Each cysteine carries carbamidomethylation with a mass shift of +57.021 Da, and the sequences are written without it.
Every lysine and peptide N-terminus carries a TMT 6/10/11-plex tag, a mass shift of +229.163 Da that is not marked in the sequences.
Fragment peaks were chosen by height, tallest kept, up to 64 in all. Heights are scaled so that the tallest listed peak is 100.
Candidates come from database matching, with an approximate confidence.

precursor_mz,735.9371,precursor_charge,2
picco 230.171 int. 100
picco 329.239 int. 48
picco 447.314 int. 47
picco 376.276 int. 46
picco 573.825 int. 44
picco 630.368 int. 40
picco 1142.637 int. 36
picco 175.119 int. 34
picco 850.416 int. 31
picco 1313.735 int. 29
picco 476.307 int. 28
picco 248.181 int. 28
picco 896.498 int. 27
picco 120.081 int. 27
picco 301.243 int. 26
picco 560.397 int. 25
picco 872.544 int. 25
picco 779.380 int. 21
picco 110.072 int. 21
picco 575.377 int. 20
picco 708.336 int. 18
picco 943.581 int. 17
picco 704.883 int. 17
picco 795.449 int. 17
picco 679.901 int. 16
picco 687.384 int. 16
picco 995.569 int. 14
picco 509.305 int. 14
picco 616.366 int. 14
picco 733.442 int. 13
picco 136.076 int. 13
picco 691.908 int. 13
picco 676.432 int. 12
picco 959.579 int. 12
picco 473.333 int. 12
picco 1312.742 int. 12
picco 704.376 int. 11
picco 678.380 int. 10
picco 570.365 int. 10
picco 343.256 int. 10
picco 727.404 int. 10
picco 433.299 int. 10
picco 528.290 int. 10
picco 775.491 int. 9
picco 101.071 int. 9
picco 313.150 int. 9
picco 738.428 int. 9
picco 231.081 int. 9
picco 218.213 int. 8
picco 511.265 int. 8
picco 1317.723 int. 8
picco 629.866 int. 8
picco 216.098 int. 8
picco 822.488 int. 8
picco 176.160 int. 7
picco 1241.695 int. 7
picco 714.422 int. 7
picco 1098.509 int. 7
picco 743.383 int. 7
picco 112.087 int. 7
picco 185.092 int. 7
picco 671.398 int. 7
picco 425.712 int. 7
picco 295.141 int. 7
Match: VFVTGPLPAQGR (0.99)
PTMs: only the fixed ones
Theoretical neutral mass: 1469.8557 Da
Explained intensity: 40%
Protein: RCG54768, isoform CRA_b (rCG_54768, A6IJ79)
Position in protein: 16-27
Neutral mass: 1469.860 Da
Fragment annotation: 175.119 -> y1 +R; 528.290 -> y5; 738.428 -> y7 +PL; 795.449 -> y8 +G; 896.498 -> y9 +T; 995.569 -> y10 +V; 1142.637 -> y11 +F; 329.239 -> b1 +V; 476.307 -> b2 +F; 575.377 -> b3 +V; 676.432 -> b4 +T; 733.442 -> b5 +G; 943.581 -> b7 +PL; 511.265 -> y5-NH3; 301.243 -> a1; 101.071 -> immonium Q; 112.087 -> immonium R-NH3; 120.081 -> immonium F; 230.171 -> whole tag

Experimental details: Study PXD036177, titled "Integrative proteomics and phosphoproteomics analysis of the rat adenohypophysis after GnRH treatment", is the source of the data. Species sampled: Rattus norvegicus. Experimental condition: material: adenohypophysis; multiplexed conditions: negative control and GnRH (gonadorelin) treated. Enzyme: trypsin. Instrument used: Q Exactive HF. Fragmentation used: HCD.